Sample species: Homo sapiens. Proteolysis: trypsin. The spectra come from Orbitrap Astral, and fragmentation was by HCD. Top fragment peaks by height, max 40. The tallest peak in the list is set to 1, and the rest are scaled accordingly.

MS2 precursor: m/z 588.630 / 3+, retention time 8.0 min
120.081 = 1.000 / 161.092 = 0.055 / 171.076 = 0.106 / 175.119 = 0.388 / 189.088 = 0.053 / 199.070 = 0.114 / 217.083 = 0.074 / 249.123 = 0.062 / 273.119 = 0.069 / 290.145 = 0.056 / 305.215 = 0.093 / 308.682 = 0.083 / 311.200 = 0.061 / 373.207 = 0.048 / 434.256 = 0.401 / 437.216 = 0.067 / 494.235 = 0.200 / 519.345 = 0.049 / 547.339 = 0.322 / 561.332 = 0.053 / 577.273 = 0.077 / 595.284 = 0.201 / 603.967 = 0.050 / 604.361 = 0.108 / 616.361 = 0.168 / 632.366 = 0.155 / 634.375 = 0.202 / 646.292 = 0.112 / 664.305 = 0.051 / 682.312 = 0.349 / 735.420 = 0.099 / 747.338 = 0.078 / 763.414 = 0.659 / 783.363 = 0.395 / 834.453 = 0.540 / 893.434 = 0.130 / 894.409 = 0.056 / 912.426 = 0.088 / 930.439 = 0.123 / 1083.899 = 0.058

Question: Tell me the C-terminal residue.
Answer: Arginine [R].

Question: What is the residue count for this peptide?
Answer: 13 residues.

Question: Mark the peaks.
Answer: 175.119 y_1, 290.145 y_2, 437.216 y_3, 494.235 y_4, 595.284 y_5, 682.312 y_6, 783.363 y_7, 930.439 y_8, 434.256 b_1, 547.339 b_2, 634.375 b_3, 763.414 b_4, 834.453 b_5, 273.119 y_2-NH3, 577.273 y_5-H2O, 664.305 y_6-H2O, 912.426 y_8-H2O, 616.361 b_3-H2O, 519.345 a_2, 735.420 a_4, 161.092 TS-CO internal, 171.076 TS-H2O internal, 189.088 TS internal, 199.070 SE-H2O internal, 217.083 SE internal, 249.123 FT internal, 120.081 imm. F, 305.215 cleaved tag

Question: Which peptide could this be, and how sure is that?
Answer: [TMTpro]-EISEAFTSTGFDR
Estimated confidence: 0.99

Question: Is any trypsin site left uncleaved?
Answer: None were missed.